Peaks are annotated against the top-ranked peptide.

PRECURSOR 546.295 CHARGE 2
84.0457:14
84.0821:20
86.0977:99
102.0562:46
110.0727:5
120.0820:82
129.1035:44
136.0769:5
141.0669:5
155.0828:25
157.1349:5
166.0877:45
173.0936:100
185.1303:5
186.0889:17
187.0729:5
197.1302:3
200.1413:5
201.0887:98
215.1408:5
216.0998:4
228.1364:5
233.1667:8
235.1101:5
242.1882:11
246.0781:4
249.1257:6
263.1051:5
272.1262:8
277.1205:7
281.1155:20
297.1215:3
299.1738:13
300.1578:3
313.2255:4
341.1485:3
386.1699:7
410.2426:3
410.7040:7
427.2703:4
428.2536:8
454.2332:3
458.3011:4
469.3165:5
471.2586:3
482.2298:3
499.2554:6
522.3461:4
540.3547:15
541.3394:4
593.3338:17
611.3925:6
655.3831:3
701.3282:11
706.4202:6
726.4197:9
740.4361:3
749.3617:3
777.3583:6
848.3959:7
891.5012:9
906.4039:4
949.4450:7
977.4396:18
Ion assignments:
  173.09 a2
  86.10 imm. L/I
  201.09 b2
  120.08 imm. F
  102.06 imm. E
  166.09 y1
  281.12 y2
  84.08 imm. K-NH3
  593.33 y5
  186.09 internal-AN
  84.05 imm. E-H2O
  299.17 internal-ANI
  242.19 internal-IK
  891.50 y8
  428.25 internal-KIAD
  272.13 b3
  386.17 b4
  499.26 b5
  706.42 y6
  228.14 internal-NI
  187.07 internal-AD
  200.14 internal-NI-CO
  263.11 y2-H2O
  185.13 internal-IA
  469.32 internal-NIKI
  157.13 internal-IA-CO
  313.23 internal-KIA
  427.27 internal-ANIK
  740.44 b7
  471.26 a5
  482.23 b5-NH3
  300.16 internal-IAD
Proposed sequence: AEANIKIADF
Probability correct: 99%
Mods: none
Molecular formula: C49H78N12O16
Intensity explained: 74%
Source protein: MAP/microtubule affinity-regulating kinase 4 (MARK4, Q96L34)
Residues: 191-200
Precursor neutral mass: 1090.575 Da

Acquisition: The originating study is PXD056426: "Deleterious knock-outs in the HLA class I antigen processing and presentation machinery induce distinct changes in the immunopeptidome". The sample analysed here came from Homo sapiens. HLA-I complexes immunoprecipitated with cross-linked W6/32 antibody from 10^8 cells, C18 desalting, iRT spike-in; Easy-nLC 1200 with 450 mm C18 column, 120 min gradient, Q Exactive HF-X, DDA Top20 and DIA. Sample conditions: strain: HAP1; material: cultured cells; extract: HLA class I immunopeptides (W6/32 immunoprecipitation). The peptides went into the measurement without being digested by a protease. Ions fragmented via HCD.